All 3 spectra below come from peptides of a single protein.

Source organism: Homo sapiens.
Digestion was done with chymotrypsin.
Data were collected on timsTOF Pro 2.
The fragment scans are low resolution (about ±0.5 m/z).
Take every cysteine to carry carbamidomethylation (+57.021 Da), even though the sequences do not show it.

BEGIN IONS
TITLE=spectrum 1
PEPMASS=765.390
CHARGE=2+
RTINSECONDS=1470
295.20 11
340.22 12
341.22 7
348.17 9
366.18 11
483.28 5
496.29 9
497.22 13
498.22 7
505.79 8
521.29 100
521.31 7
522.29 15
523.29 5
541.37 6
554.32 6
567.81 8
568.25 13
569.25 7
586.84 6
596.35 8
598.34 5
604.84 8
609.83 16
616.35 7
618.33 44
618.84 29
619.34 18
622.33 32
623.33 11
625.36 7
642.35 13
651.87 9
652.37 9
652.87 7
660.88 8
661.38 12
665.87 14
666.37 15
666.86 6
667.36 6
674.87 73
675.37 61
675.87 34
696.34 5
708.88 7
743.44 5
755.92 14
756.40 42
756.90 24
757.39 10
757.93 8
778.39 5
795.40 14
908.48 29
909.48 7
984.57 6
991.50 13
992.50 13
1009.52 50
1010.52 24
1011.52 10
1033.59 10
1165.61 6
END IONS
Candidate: NNHMAKVLTPELY
Est. probability: 0.99
Other contenders: n/a
Peak annotations: 521.29 = y4, 674.87 = b12++, 1009.52 = b9, 618.33 = b11++, 756.40 = precursor-H2O++, 622.33 = y5, 908.48 = b8, 1010.52 = b9 iso1, 795.40 = b7, 992.50 = b9-NH3, 568.25 = b5, 497.22 = b4, 991.50 = b9-H2O, 366.18 = b3, 623.33 = y5 iso1, 295.20 = y2, 1033.59 = y9, 348.17 = b3-H2O, 909.48 = b8 iso1, 778.39 = b7-NH3, 696.34 = b6

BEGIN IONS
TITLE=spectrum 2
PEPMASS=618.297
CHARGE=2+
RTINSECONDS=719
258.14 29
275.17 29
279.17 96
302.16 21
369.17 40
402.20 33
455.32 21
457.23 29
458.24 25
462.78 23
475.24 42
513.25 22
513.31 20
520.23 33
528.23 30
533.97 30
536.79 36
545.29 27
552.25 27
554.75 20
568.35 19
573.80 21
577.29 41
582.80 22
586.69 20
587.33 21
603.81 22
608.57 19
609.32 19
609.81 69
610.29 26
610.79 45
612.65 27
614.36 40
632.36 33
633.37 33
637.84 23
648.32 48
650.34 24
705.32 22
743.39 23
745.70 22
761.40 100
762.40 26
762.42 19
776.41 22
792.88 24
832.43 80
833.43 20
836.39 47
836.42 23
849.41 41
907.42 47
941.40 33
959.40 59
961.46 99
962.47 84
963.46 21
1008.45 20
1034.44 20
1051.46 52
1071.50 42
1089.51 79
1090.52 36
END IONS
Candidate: ALKSMTEAEQQ
Est. probability: 0.99
Other contenders: n/a
Peak annotations: 761.40 = b7, 961.46 = b9, 832.43 = b8, 1089.51 = b10, 1051.46 = y9, 836.39 = y7, 1071.50 = b10-H2O, 475.24 = y4, 614.36 = b6-H2O, 1090.52 = b10 iso1, 632.36 = b6, 258.14 = y2-NH3, 275.17 = y2, 457.23 = y4-H2O, 545.29 = b10++, 762.40 = b7 iso1, 743.39 = b7-H2O, 513.25 = b5-H2O, 705.32 = y6, 582.80 = y10++, 1034.44 = y9-NH3, 833.43 = b8 iso1, 609.32 = precursor-H2O++

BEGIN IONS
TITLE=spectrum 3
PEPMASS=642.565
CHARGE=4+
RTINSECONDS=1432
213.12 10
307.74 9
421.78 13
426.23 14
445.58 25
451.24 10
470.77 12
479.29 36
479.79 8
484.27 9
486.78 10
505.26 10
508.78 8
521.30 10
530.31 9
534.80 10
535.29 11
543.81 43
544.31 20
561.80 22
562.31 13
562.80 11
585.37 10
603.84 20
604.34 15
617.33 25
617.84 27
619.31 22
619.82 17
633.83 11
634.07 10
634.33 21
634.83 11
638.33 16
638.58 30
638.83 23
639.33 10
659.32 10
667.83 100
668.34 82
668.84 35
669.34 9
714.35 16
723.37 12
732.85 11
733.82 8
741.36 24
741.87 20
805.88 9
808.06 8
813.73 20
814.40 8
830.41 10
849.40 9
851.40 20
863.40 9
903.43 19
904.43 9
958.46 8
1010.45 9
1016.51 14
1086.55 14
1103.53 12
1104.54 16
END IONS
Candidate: KLRFPAEDEFPDLSAHNNHMAK
Est. probability: 0.99
Other contenders: n/a
Peak annotations: 667.83 = y12++, 543.81 = b9++, 479.29 = b8++, 617.33 = b10++, 741.36 = y13++, 619.31 = y11++ or y16+++, 561.80 = y10++, 851.40 = y7, 638.33 = precursor-H2O++++, 714.35 = y6, 1104.54 = y10-H2O, 1086.55 = b9, 426.23 = y7++, 421.78 = b7++, 723.37 = b12++, 505.26 = y9++, 805.88 = y14++, 863.40 = y15++

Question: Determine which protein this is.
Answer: Creatine kinase B-type (CKB, P12277).

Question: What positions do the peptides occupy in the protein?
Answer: KLRFPAEDEFPDLSAHNNHMAK (11-32), NNHMAKVLTPELY (27-39), ALKSMTEAEQQ (175-185).

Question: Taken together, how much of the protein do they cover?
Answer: The protein has 381 residues and they cover 40 of them (10%).